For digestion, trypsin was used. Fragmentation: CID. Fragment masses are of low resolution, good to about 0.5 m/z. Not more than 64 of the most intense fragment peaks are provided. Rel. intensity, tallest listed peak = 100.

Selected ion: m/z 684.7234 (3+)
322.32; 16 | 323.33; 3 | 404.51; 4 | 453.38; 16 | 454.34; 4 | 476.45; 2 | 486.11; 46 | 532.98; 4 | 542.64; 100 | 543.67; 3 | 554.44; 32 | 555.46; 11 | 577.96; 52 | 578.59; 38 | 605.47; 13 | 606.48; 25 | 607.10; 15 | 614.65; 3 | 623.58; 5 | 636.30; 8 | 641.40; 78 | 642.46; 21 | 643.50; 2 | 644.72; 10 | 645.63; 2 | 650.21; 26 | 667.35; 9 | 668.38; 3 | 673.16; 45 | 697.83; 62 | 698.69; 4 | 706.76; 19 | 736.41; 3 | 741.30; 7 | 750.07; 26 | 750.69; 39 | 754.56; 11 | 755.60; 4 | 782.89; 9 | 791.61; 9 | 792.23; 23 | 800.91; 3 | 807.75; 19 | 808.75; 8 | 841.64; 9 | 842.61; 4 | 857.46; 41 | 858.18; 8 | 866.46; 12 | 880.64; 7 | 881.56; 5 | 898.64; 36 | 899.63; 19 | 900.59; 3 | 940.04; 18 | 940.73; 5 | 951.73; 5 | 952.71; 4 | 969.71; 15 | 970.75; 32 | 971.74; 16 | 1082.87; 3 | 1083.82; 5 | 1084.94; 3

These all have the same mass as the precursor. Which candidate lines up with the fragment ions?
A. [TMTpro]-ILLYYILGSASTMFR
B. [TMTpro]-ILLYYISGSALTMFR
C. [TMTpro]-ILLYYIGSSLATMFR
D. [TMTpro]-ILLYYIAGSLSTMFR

D: [TMTpro]-ILLYYIAGSLSTMFR. Matched b and y fragment ions: 11 for A, 11 for B, 10 for C and 14 for D.

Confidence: 99%
Matched peaks:
641.40	y5
697.83	b10-H2O²⁺
577.96	b7²⁺
898.64	y8
970.75	b5
554.44	y4
750.07	b11²⁺
650.21	b9²⁺
606.48	b8²⁺
642.46	y5+i
706.76	b10²⁺
899.63	y8+i
807.75	b4
322.32	y2
453.38	y3
971.74	b5+i
969.71	y9
866.46	b13²⁺
555.46	y4+i
754.56	y6
644.72	b3
791.61	b12-H2O²⁺
841.64	y7
808.75	b4+i
623.58	y11²⁺
1083.82	b6
454.34	y3+i
755.60	y6+i
842.61	y7+i
1084.94	b6+i
645.63	b3+i